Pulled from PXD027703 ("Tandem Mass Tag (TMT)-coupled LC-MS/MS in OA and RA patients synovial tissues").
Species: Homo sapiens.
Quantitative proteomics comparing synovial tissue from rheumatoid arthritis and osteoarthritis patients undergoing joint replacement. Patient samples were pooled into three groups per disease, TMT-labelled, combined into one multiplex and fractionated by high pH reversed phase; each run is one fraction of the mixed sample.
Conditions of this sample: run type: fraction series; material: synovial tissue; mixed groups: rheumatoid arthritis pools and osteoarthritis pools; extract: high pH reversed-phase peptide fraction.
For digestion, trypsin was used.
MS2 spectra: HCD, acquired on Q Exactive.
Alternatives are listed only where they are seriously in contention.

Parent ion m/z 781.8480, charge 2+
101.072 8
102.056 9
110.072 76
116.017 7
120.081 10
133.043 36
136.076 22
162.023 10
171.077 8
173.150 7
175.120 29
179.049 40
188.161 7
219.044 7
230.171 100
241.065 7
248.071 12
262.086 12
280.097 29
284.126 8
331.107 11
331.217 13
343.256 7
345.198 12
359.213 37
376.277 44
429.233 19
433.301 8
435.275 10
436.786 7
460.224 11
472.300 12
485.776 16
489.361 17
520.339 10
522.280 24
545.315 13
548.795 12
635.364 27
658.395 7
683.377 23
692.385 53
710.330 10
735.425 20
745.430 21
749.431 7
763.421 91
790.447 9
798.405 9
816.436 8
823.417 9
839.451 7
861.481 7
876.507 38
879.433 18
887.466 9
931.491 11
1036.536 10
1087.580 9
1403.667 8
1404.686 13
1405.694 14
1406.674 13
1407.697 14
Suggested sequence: (tmt)-EYLGAIC(cam)SC(cam)TC(cam) (high, 99%)
Elemental formula: C61[13C]4H104N15[15N]O22S3
Matched intensity: 47%
Bond coverage: 9 of 10
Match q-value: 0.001
Protein match: Fibronectin (FN1, P02751)
Position in protein: 2402-2412
Species: Homo sapiens
Precursor neutral mass: 1561.681 Da
Stretches of unproven order: S8-C9
Annotated peaks:
- tag ion, 230.171
- b5, 763.421
- b4, 692.385
- y1, 179.049
- b6, 876.507
- b1, 359.213
- imm(C(cam)), 133.043
- y2, 280.097
- b3, 635.364
- b2, 522.280
- imm(Y), 136.076
- a5, 735.425
- a1, 331.217
- y2-H2O, 262.086
- b7, 1036.536
- imm(E), 102.056